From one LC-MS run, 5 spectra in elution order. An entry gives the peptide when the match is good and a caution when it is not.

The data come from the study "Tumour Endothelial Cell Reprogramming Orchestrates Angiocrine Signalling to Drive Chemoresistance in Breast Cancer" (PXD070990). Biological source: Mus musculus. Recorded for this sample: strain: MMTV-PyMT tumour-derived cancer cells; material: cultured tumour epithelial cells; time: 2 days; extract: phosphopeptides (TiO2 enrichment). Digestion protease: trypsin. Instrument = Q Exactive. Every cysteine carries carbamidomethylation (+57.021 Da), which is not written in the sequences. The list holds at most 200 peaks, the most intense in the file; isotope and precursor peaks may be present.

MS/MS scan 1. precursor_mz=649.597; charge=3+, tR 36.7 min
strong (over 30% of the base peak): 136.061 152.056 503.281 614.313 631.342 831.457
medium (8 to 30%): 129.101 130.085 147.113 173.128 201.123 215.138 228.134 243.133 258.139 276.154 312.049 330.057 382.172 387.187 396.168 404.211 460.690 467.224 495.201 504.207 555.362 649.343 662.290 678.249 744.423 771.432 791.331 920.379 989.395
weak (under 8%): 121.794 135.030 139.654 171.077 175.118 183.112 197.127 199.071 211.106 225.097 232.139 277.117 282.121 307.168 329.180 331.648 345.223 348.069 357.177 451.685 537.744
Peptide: LESHGS[+79.9663]S[+79.9663]EESLQVQEK
Probability: 70%
Alternatives: LES[+79.9663]HGSS[+79.9663]EESLQVQEK [15%]; LES[+79.9663]HGS[+79.9663]SEESLQVQEK [10%]
Fragment assignments, assuming the first:
129.101  y1-H2O
130.085  y1-NH3
147.113  y1
215.138  a2
243.133  b2
258.139  y2-H2O
276.154  y2
282.121  internal-SHG
307.168  y5-H2O^2
329.180  internal-SLQ
357.177  internal-VQE
387.187  y3-NH3
404.211  y3
467.224  b4
503.281  y4
614.313  y5-NH3
631.342  y5
744.423  y6
831.457  y7

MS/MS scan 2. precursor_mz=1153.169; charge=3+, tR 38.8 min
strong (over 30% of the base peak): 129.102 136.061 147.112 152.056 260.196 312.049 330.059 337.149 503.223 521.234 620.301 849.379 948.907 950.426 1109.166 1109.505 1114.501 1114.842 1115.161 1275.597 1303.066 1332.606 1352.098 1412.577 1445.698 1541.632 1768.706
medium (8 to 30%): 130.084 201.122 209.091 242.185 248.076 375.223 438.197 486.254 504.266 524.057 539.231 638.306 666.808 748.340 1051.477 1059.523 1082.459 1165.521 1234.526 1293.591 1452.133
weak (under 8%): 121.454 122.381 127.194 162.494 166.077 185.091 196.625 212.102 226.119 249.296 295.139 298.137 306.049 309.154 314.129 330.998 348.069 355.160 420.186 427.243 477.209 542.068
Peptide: EPQTTVVHNATDGIKGS[+79.9663]TESCNTTTEDEDLK
Probability: 80%
Alternatives: EPQTTVVHNATDGIKGST[+79.9663]ESCNTTTEDEDLK [15%]
Fragment assignments, assuming the first:
129.102  y1-H2O
130.084  y1-NH3
147.112  y1
201.122  internal-TV
209.091  b2-H2O
226.119  internal-PQ
242.185  y2-H2O
260.196  y2
337.149  b3-H2O
355.160  b3
375.223  y3
438.197  b4-H2O
486.254  y4-H2O
504.266  y4
638.306  b6-H2O
666.808  b13-H2O^2
748.340  y6
849.379  y7
948.907  y17-H3PO4^2
950.426  y8
1051.477  y9
1059.523  b10-H2O
1165.521  y10
1234.526  y23-H3PO4^2
1275.597  b12-H2O
1293.591  b12
1303.066  y24-H3PO4^2
1332.606  b13-H2O
1412.577  y12
1445.698  b14-H2O
1541.632  y13
1768.706  y16-H3PO4

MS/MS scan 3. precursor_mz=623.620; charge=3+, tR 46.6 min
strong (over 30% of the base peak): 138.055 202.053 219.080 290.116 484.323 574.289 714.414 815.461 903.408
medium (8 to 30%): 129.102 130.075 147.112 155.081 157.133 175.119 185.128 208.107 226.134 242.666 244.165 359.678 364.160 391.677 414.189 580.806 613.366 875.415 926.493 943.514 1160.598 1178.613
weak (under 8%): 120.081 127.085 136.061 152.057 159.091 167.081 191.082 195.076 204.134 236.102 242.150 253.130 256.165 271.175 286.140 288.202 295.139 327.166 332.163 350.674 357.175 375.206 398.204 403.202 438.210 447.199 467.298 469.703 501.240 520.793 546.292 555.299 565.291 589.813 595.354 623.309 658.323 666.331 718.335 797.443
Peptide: AM[+15.9949]ALGDSS[+79.9663]PQTTEPVLR
Probability: 90%
Alternatives: AM[+15.9949]ALGDS[+79.9663]SPQTTEPVLR [10%]
Fragment assignments, assuming the first:
155.081  b2-CH4SO
157.133  internal-AL-CO
175.119  y1
185.128  internal-AL
191.082  a2
219.080  b2
242.150  internal-ALG
242.666  y4^2
271.175  y2-NH3
286.140  internal-LGD
288.202  y2
290.116  b3
327.166  internal-PQT
332.163  internal-M[+15.9949]AL
357.175  internal-ALGD
375.206  a4
403.202  b4
467.298  y4-NH3
484.323  y4
520.793  y9^2
555.299  y10-H3PO4^2
595.354  y5-H2O
613.366  y5
714.414  y6
815.461  y7
926.493  y8-NH3
943.514  y8

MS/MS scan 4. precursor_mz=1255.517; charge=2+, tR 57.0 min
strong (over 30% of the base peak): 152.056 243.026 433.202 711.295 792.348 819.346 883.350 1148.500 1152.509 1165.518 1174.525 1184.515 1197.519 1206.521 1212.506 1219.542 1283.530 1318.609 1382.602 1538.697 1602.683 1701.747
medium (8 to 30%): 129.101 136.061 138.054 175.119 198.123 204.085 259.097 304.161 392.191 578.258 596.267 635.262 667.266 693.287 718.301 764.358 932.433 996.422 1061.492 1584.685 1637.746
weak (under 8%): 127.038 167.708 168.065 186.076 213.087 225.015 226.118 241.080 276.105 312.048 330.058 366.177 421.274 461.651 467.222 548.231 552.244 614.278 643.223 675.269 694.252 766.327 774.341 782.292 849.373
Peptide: [-17.0265]-QTS[+79.9663]KGEDVGYVASEITM[+15.9949]SDEER
Probability: 95%
Alternatives: [-17.0265]-QT[+79.9663]SKGEDVGYVASEITM[+15.9949]SDEER [5%]
Fragment assignments, assuming the first:
175.119  y1
213.087  b2
304.161  y2
433.202  y3
467.222  b5-H3PO4
548.231  y4
596.267  b6-H3PO4
635.262  y5
693.287  b13^2
694.252  b6
711.295  b7-H3PO4
718.301  y6-CH4SO
782.292  y6
819.346  y7-CH4SO
883.350  y7
932.433  y8-CH4SO
996.422  y8
1148.500  y10-CH4SO
1206.521  precursor-H3PO4^2
1212.506  y10
1219.542  y11-CH4SO
1283.530  y11
1318.609  y12-CH4SO
1382.602  y12
1538.697  y14-CH4SO
1584.685  y14-H2O
1602.683  y14
1701.747  y15

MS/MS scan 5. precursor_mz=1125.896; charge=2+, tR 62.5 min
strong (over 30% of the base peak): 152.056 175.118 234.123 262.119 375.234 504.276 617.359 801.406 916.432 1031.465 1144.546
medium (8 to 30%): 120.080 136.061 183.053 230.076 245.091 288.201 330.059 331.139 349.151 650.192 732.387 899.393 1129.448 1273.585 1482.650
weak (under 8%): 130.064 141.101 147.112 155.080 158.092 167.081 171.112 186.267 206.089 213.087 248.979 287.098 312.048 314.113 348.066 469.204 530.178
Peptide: NFSCGS[+79.9663]M[+15.9949]ELDDS[+79.9663]DLESLR
Probability: 75%
Alternatives: NFS[+79.9663]CGSM[+15.9949]ELDDS[+79.9663]DLESLR [10%]
Fragment assignments, assuming the first:
120.080  F immonium
158.092  y1-NH3
175.118  y1
234.123  a2
245.091  b2-NH3
262.119  b2
288.201  y2
331.139  b3-H2O
349.151  b3
375.234  y3
504.276  y4
617.359  y5
732.387  y6
801.406  y7-H3PO4
899.393  y7
916.432  y8-H3PO4
1031.465  y9-H3PO4
1129.448  y9
1144.546  y10-H3PO4
1273.585  y11-H3PO4